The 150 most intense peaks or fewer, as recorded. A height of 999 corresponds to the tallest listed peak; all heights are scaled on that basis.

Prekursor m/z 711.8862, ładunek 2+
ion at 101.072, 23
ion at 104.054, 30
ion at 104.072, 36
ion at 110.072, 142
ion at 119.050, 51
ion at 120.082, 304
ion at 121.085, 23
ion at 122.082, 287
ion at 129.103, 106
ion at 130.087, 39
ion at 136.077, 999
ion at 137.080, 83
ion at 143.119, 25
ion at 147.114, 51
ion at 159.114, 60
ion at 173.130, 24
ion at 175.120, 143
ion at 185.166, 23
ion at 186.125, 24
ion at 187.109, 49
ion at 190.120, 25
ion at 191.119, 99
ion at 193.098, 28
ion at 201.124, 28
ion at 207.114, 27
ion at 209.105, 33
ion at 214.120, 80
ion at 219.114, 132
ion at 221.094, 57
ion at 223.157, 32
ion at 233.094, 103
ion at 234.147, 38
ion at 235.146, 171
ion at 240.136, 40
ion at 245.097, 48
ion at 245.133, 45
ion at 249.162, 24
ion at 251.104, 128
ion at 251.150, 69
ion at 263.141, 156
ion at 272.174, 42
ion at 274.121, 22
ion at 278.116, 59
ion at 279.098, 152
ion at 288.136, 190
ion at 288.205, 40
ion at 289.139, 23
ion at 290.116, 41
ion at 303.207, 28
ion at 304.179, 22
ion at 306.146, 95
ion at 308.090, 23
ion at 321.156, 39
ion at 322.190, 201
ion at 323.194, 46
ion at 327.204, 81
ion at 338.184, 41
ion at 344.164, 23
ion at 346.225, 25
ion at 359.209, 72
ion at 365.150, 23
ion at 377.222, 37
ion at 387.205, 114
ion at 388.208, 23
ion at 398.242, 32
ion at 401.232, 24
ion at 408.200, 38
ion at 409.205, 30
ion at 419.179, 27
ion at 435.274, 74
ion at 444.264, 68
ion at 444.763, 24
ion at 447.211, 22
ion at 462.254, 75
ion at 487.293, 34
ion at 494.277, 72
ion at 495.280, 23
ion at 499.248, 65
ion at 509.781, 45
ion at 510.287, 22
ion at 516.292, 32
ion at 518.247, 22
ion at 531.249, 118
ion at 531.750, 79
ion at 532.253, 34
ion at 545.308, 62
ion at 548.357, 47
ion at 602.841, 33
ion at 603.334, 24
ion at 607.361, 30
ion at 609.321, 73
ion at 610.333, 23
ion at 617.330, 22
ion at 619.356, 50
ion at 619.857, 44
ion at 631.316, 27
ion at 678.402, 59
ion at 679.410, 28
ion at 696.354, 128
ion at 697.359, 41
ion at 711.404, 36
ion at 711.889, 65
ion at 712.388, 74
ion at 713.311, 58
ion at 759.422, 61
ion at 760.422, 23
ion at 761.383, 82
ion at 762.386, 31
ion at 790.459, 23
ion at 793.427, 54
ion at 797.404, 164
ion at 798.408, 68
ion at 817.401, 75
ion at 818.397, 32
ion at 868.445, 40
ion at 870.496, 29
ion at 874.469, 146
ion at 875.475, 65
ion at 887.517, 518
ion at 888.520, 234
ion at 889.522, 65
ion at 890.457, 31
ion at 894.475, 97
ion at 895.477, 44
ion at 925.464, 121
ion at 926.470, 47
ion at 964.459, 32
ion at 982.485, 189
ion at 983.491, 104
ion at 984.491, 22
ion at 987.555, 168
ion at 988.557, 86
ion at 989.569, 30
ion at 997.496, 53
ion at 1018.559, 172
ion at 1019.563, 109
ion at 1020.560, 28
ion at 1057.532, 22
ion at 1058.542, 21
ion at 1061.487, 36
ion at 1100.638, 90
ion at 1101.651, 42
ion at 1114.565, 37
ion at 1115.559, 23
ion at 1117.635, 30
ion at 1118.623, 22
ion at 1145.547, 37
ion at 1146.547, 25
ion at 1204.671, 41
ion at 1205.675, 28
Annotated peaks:
m/z 147.114: y1 +K
m/z 234.147: y2 +S
m/z 487.293: y5 +PGV
m/z 790.459: y7 +FR
m/z 887.517: y8 +P
m/z 444.264: y8²⁺
m/z 1018.559: y9 +M
m/z 509.781: y9²⁺
m/z 1117.635: y10 +V
m/z 1204.671: y11 +S
m/z 602.841: y11²⁺
m/z 219.114: b2 +FA
m/z 306.146: b3 +S
m/z 129.103: y1-H2O
m/z 130.087: y1-NH3
m/z 870.496: y8-NH3
m/z 288.136: b3-H2O
m/z 387.205: b4-H2O
m/z 518.247: b5-H2O
m/z 191.119: a2
m/z 711.889: precursor²⁺
m/z 401.232: internal-PFR
m/z 104.054: immonium M
m/z 120.082: immonium F
m/z 121.085: immonium F M+1
m/z 289.139: b3-H2O M+1
m/z 388.208: b4-H2O M+1
m/z 444.763: y8²⁺ M+1
m/z 510.287: y9²⁺ M+1
m/z 712.388: precursor²⁺ M+1
m/z 888.520: y8 M+1
m/z 889.522: y8 M+2
m/z 1019.563: y9 M+1
m/z 1020.560: y9 M+2
m/z 1205.675: y11 M+1
Top candidate: FASVMPFRPGVSK [99%]
Mass error: +6.3 ppm
Intensity explained: 28%
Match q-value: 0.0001
Residues the ladder does not order: F1-A2, F7-R8, P9-V11
Likely also present: YDYGGATSFGMVR, charge 2, m/z 712.32; its peaks: y1 175.120, b2 279.098, y4 462.254, y5 609.321, y6 696.354, y7 797.404, y8 868.445, y9 925.464, y10 982.485, y11 1145.547

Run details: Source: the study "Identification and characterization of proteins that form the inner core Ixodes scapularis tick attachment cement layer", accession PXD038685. The study's record names Ixodes scapularis and Oryctolagus cuniculus. The sample: extract: urea protein extract, trypsin digest. The protein sample was treated with trypsin for digestion. Note that the instrument was Q Exactive HF.